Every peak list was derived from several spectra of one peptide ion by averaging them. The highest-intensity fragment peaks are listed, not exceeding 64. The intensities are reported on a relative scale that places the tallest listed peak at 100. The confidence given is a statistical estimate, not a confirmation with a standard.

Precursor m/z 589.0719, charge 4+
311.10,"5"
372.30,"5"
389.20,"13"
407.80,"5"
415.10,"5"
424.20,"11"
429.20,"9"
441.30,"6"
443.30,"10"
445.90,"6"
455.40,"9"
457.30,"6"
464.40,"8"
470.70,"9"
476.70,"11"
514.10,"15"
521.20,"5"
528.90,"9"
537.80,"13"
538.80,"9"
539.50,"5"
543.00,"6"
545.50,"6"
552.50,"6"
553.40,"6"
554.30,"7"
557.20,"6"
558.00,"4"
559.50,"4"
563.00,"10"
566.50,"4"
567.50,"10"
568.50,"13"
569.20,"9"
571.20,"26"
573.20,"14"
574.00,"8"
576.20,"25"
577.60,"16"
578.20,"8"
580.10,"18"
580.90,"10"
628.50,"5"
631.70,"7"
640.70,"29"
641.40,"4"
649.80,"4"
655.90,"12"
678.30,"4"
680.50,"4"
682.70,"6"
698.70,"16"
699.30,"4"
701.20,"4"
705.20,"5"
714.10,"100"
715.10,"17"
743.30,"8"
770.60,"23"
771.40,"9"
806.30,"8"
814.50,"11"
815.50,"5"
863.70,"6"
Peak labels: y6 = 678.30, y11++ = 640.70, y12++ +M[Oxidation] = 714.10, y13++ +L = 770.60, y13+++ = 514.10, y14++ +A = 806.30, y18+++ = 655.90, b3 +KFL = 389.20, b5 +PA = 557.20, b6 +A = 628.50, b7 +D = 743.30, b8 +A = 814.50, b10-H2O++ = 528.90, b10++ or y14+++ = 537.80, y10++ or y15+++ = 576.20, b8 isotope = 815.50
Hits: {"KFLPAADALM[Oxidation]EM[Oxidation]IVLHLPSPK": 0.99}
Mods: oxidation on M10 and oxidation on M12 | Molecular formula: C108H177N25O29S2 | Intensity explained: 42% | Backbone bonds with an ion: 8 of 20 | Protein match: Elongation factor 2 (eft201, O14460) | Residues: 326-346 | Order not fixed by the main ion series: K1-L3, P4-A5, E11-L15, H16-K21

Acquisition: The analysed material came from Schizosaccharomyces pombe. Acquired with CID fragmentation. Fragment masses are of low resolution, good to about 0.5 m/z.